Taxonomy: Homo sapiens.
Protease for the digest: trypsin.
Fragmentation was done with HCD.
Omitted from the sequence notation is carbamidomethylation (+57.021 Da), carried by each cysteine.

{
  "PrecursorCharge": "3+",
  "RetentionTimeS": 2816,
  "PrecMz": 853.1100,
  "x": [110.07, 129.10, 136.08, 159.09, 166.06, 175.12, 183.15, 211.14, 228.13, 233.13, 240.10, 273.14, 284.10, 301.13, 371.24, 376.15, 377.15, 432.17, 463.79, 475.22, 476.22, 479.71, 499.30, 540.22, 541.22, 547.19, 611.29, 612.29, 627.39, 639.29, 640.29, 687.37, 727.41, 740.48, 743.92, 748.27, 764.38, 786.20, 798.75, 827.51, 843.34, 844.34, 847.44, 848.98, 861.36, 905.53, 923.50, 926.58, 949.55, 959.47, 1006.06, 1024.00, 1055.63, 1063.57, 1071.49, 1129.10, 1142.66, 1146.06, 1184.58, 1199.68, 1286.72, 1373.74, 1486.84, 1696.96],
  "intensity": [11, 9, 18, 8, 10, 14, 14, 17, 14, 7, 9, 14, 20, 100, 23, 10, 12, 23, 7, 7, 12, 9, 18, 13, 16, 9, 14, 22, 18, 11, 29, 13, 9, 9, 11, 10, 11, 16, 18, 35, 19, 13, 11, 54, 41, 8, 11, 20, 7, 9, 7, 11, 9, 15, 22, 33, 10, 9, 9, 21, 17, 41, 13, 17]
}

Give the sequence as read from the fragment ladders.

With m/z 853.1100 and charge 3+, the precursor has a neutral mass of 2556.308 Da.

For the y series, read from the C-terminus and start from water plus a proton (19.018):
y1 175.12: +156.10 = R
y3 371.24: +196.12 = tentatively P + V, order unknown
y4 499.30: +128.06 = Q
y5 627.39: +128.09 = K
y6 740.48: +113.09 = L/I
y7 827.51: +87.03 = S
y8 926.58: +99.07 = V
y9 1055.63: +129.05 = E
y10 1142.66: +87.03 = S
y11 1199.68: +57.02 = G
y12 1286.72: +87.04 = S
y13 1373.74: +87.02 = S
y14 1486.84: +113.10 = L/I
y16 1696.96: +210.12 = tentatively L/I + P, order unknown
The whole peptide (MH+) lies 860.36 above the last y ion, matching a gap of unknown composition

b ladder as read from the N-terminus, with a proton (1.007) as the base:
b2 301.13: +300.12 = tentatively H + Y, or N + W, order unknown
b3 432.17: +131.04 = M
b4 547.19: +115.02 = D
b6 748.27: +201.08 = tentatively N + S, order unknown
b7 861.36: +113.09 = L/I
b9 1071.49: +210.13 = tentatively L/I + P, order unknown
b10 1184.58: +113.09 = L/I

Together the steps give (300.12 Da)MD(201.08 Da)L(210.13 Da)LSSGSEVSLKQ(196.12 Da)R, with each open stretch written as its mass. I and L are not distinguished.

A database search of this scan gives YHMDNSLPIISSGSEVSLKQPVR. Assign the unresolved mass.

YH accounts for the 300.12 gap (calc. 300.122).
NS accounts for the 201.08 gap (calc. 201.075).
PI accounts for the 210.13 gap (calc. 210.137).
PV accounts for the 196.12 gap (calc. 196.121).
Peptide mass: 2556.301 Da (calculated).

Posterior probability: 0.99
Fragment annotation:
175.12 y(1) +R
371.24 y(3) +PV
499.30 y(4) +Q
627.39 y(5) +K
740.48 y(6) +L
827.51 y(7) +S
926.58 y(8) +V
463.79 y(8)^2
1055.63 y(9) +E
1142.66 y(10) +S
1199.68 y(11) +G
1286.72 y(12) +S
1373.74 y(13) +S
687.37 y(13)^2
1486.84 y(14) +I
743.92 y(14)^2
1696.96 y(16) +PI
848.98 y(16)^2
905.53 y(17)^2 +L
1006.06 y(19)^2 +NS
1063.57 y(20)^2 +D
1129.10 y(21)^2 +M
798.75 y(22)^3 +H
301.13 b(2) +YH
432.17 b(3) +M
547.19 b(4) +D
748.27 b(6) +NS
861.36 b(7) +L
479.71 b(8)^2 +P
1071.49 b(9) +I
1184.58 b(10) +I
843.34 b(7)-H2O
844.34 b(7)-NH3
273.14 a(2)
183.15 internal LP-CO
211.14 internal LP
110.07 imm(H)
136.08 imm(Y)